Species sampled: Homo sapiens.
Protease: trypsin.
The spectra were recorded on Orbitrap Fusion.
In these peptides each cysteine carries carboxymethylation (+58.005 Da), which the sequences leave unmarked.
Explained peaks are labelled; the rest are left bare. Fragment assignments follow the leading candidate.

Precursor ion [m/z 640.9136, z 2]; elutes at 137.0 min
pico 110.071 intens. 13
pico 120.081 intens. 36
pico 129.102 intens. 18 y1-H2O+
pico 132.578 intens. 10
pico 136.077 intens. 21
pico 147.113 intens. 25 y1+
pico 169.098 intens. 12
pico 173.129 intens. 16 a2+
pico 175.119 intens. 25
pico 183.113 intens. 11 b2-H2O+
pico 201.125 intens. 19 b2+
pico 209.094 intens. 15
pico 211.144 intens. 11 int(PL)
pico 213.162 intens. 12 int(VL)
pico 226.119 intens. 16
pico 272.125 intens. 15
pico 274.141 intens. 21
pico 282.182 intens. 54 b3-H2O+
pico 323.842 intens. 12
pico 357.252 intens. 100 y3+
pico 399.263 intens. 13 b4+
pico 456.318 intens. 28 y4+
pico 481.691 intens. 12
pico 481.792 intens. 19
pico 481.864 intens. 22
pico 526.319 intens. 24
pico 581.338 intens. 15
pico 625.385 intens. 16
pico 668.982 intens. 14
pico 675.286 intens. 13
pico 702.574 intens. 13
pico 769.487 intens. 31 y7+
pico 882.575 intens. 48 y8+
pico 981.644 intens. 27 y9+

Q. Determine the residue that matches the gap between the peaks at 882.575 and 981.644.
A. The residue mass of valine (V) is 99.068, which matches the gap of 99.069.

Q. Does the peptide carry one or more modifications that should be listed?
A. No, nothing to report.

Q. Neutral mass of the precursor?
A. Result 1279.813 Da; calc: (m/z − 1.00728) × 2.

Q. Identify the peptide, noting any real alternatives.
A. LSVVLEALVPLK
Probability correct: 0.99

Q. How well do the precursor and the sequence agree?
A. The theoretical m/z is 640.9130, which gives an error of +0.9 ppm.

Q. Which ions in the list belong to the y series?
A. y1, y3, y4, y7, y8 and y9.

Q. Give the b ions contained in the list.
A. b2 and b4.